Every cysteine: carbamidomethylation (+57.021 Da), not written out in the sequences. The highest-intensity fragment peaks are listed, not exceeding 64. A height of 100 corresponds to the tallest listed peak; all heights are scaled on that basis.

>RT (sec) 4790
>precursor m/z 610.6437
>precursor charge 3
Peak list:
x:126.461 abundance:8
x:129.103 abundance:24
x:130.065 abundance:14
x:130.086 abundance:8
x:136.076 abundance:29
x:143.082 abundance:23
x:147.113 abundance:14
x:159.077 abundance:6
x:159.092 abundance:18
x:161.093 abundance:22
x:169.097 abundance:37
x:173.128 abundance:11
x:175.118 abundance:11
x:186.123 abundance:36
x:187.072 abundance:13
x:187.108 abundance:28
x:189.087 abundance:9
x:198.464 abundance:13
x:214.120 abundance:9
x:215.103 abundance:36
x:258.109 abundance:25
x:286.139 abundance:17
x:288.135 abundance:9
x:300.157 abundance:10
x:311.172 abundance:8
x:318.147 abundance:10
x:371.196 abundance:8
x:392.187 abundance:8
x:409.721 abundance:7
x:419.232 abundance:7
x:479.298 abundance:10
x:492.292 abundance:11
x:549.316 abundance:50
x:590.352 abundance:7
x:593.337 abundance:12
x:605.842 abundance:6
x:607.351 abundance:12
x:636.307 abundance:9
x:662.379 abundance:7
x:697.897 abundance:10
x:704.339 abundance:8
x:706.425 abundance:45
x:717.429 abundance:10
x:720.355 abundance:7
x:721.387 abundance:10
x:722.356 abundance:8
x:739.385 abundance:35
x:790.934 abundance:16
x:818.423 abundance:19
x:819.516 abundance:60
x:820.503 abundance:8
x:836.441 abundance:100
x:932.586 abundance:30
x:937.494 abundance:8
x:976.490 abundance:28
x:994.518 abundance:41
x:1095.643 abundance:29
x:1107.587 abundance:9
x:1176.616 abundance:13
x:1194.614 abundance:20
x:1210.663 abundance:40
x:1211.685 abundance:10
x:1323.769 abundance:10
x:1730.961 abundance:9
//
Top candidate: STFSNVSLGTPW(kyn)GGFLR - probable
Modified residues: oxidation to kynurenine on W12
Calculated mass: 1828.9108 Da
Error: -0.8 ppm
Bonds covered: 10 of 16
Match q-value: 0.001
Protein match: Alpha-galactosidase (SMACR_05810, A0A8S8ZLT1)
Protein's organism: Sordaria macrospora
Residues whose order the peaks leave open: S1-T2, F3-V6, G14-L16
Peak labels:
| m/z | ion |
|---|---|
| 175.118 | y1 |
| 492.292 | y4 |
| 549.316 | y5 |
| 739.385 | y6 |
| 836.441 | y7 |
| 937.494 | y8 |
| 994.518 | y9 |
| 1107.587 | y10 |
| 1194.614 | y11 |
| 189.087 | b2 |
| 636.307 | b6 |
| 722.356 | y6-NH3 |
| 1176.616 | y11-H2O |
| 318.147 | b3-H2O |
| 976.490 | b10-H2O |
| 161.093 | a2 |
| 159.092 | imm(W) |

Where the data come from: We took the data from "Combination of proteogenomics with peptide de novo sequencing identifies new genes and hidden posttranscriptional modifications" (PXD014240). This sample is of Sordaria macrospora origin. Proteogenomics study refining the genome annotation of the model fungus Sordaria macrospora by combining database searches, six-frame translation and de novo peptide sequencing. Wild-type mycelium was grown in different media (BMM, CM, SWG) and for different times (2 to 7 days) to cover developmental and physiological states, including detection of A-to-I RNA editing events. Conditions of this sample: strain: R19027 (wild type); genotype: wild type; genome: PRJNA391581; material: mycelium; time: 7 days; medium: BMM liquid medium; method: trypsin digestion, pH 8. Protease used: trypsin.